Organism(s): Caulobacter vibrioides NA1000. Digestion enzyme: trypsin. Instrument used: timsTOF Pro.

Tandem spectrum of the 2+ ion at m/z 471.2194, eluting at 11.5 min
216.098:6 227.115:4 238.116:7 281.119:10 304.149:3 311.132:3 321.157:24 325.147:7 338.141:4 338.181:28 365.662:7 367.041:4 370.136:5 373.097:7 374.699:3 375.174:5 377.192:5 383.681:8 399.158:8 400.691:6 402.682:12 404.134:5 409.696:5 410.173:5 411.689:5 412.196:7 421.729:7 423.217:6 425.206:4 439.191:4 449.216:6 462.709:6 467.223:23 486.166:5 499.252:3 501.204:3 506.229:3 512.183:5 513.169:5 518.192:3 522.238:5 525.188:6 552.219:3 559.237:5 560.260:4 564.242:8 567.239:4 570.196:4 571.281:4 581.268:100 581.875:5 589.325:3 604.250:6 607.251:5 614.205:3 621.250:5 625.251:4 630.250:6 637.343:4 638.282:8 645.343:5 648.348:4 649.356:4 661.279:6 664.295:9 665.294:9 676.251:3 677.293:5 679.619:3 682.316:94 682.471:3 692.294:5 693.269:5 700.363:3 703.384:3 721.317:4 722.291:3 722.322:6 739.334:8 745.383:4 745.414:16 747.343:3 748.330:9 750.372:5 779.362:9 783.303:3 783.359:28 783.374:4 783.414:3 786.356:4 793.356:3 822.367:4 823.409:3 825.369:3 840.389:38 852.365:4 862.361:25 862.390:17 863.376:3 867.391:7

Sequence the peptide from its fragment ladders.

The precursor is at m/z 471.2194, its charge is 2+, and its neutral mass is 940.424 Da.

Beginning at water plus a proton (19.018), read the y ions from the C-terminus:
y2 338.181: +319.163 = possibly R + Y
y3 467.223: +129.042 = E
y4 581.268: +114.045 = N
y5 682.316: +101.048 = T
y6 783.359: +101.043 = T
y7 840.389: +57.030 = G
What is left from the last y ion to MH+: 101.04 = T

These singly charged ions give only part of the sequence: TGTTNE[319.163].

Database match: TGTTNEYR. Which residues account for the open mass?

The gap of 319.163 is YR, calculated 319.164.
The peptide's calculated mass is 940.425 Da.

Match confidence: 99%
Matched peaks:
mz,ion
338.181,y_2 +YR
467.223,y_3 +E
581.268,y_4 +N
682.316,y_5 +T
783.359,y_6 +T
840.389,y_7 +G
604.250,b_6
321.157,y_2-NH3
449.216,y_3-H2O
564.242,y_4-NH3
664.295,y_5-H2O
665.294,y_5-NH3
822.367,y_7-H2O
411.689,y_7-H2O++
462.709,precursor-NH3++
216.098,int. TN